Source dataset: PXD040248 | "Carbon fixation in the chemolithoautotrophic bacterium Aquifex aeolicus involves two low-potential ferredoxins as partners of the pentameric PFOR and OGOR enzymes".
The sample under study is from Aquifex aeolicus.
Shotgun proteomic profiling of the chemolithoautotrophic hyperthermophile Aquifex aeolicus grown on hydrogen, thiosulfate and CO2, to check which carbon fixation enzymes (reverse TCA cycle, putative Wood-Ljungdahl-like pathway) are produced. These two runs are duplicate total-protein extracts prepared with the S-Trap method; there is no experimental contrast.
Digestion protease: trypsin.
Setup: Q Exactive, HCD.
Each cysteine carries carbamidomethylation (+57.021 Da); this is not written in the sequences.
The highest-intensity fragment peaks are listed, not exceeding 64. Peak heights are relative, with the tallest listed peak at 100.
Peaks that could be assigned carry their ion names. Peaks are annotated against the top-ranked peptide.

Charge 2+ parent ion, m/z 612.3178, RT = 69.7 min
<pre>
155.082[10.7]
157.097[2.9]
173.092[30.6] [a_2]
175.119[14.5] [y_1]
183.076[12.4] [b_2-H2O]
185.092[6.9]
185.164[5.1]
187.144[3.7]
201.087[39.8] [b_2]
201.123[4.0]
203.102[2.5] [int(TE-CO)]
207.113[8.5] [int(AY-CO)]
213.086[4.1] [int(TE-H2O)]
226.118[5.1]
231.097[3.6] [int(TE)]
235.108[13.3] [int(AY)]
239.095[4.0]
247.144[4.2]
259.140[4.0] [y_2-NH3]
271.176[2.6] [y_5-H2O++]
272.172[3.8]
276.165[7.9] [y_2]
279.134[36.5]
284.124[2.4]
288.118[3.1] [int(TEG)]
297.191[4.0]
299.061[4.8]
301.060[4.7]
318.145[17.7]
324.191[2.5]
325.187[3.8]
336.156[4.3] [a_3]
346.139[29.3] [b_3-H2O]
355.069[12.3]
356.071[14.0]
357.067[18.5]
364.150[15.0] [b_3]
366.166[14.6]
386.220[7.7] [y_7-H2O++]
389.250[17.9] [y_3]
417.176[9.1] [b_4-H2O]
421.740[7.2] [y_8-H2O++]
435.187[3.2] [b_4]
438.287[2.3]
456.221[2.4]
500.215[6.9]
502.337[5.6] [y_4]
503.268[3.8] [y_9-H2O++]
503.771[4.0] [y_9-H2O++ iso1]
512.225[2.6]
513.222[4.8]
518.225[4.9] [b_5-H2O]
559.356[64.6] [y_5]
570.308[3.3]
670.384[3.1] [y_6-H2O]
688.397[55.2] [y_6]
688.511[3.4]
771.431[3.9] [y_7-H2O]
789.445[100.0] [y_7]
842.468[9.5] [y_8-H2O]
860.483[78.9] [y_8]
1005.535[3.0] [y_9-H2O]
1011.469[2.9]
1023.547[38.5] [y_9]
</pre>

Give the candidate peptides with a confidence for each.
#1 EAYATEGIITR	very strong

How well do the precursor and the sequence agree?
Theoretical m/z 612.3170; mass error +1.4 ppm.

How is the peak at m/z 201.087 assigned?
The ion b_2 gives the peak at m/z 201.087; it corresponds to the first 2 residues (EA), charge 1+.

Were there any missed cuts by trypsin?
No missed cleavages.